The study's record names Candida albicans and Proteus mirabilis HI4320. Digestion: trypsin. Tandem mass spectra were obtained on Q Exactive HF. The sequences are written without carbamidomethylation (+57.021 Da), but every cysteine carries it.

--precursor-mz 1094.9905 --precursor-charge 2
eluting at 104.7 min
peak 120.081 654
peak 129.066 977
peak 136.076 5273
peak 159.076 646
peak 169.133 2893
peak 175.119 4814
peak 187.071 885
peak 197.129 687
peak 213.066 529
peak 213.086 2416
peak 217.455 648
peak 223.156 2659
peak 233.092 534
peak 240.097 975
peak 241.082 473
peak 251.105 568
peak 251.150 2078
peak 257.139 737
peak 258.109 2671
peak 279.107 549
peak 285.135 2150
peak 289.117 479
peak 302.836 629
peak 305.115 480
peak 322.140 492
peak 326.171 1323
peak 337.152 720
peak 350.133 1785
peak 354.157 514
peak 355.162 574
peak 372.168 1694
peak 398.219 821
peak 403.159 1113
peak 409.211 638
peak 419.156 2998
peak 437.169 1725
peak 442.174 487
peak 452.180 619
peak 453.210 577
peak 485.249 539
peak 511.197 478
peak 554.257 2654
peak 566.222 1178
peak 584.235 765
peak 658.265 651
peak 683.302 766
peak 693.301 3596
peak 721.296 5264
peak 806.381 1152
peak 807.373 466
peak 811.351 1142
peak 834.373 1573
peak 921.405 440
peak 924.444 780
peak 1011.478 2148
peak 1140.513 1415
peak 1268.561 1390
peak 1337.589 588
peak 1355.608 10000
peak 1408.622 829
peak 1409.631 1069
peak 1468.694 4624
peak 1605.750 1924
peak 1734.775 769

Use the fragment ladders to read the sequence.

In neutral form, the 2+ precursor at m/z 1094.9905 has a mass of 2187.966 Da.

y ions read from the C-terminal end; the starting point is water plus a proton (19.018):
y1 175.119: +156.101 = R
y3 453.210: +278.091 = maybe D + Y, or F + M, or M + M(+15.99); order not shown
y4 554.257: +101.047 = T
y5 683.302: +129.045 = E
y6 811.351: +128.049 = Q
y7 924.444: +113.093 = L/I
y8 1011.478: +87.034 = S
y9 1140.513: +129.035 = E
y10 1268.561: +128.048 = Q
y11 1355.608: +87.047 = S
y12 1468.694: +113.086 = L/I
y13 1605.750: +137.056 = H
How far from the last y ion to MH+? 583.22 = a stretch of undetermined residues

Beginning at a proton (1.007), read the b ions from the N-terminus:
b? 187.071: +186.064 = maybe W, or A + D, or E + G; order not shown
b? 350.133: +163.062 = Y
b? 437.169: +87.036 = S
b? 584.235: +147.066 = F
b? 721.296: +137.061 = H
b? 834.373: +113.077 = L/I
b? 921.405: +87.032 = S

Together the steps give [186.064 Da]YSFHLSQESLQET[278.091 Da]R, with each open stretch written as its mass. L stands for leucine or isoleucine, which have the same mass.

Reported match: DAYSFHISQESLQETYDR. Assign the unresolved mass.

186.064 = DA (calculated 186.064)
278.091 = YD (calculated 278.090)
The peptide's calculated mass is 2187.971 Da.

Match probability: 99%
Fragment assignments: 120.081 imm. F | 136.076 imm. Y | 159.076 a2 | 175.119 y1 | 187.071 b2 | 223.156 int(HI-CO) | 233.092 int(YS-H2O) | 240.097 int(QE-H2O) | 251.105 int(YS) | 251.150 int(HI) | 257.139 int(FH-CO) | 258.109 int(QE) | 285.135 int(FH) | 322.140 a3 | 350.133 b3 | 354.157 int(SFH-H2O) | 372.168 int(SFH) | 398.219 int(FHI) | 419.156 b4-H2O | 437.169 b4 | 453.210 y3 | 485.249 int(SFHI) | 554.257 y4 | 566.222 b5-H2O | 584.235 b5 | 683.302 y5 | 693.301 a6 | 721.296 b6 | 806.381 a7 | 811.351 y6 | 834.373 b7 | 921.405 b8 | 924.444 y7 | 1011.478 y8 | 1140.513 y9 | 1268.561 y10 | 1337.589 y11-H2O | 1355.608 y11 | 1468.694 y12 | 1605.750 y13